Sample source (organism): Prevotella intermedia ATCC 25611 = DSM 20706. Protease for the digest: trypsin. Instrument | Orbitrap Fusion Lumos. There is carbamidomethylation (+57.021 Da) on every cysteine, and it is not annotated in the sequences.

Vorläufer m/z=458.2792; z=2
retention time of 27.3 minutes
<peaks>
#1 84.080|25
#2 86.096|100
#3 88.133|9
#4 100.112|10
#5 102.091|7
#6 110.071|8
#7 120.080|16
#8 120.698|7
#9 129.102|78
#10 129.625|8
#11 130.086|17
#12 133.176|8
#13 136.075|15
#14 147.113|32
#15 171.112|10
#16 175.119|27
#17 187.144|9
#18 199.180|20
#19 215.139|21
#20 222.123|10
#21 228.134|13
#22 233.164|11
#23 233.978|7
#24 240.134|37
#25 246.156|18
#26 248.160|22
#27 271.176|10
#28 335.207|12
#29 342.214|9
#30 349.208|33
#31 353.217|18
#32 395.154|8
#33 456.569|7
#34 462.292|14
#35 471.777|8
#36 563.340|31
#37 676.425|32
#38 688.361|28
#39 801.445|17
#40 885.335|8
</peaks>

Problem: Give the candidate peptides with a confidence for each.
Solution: [-17.0265]-QKLTITTK (99%)

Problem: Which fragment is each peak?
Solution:
y1: 147.113
y2: 248.160
y3: 349.208
y4: 462.292
y5: 563.340
y6: 676.425
b2: 240.134
b3: 353.217
y1-18: 129.102
y1-17: 130.086
b2-18: 222.123
b3-18: 335.207
internal LT-28: 187.144
internal LT: 215.139
Imm-K-17: 84.080
Imm-L/I: 86.096

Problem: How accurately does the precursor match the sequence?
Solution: Since the calculated m/z is 458.2791, the error works out to +0.2 ppm.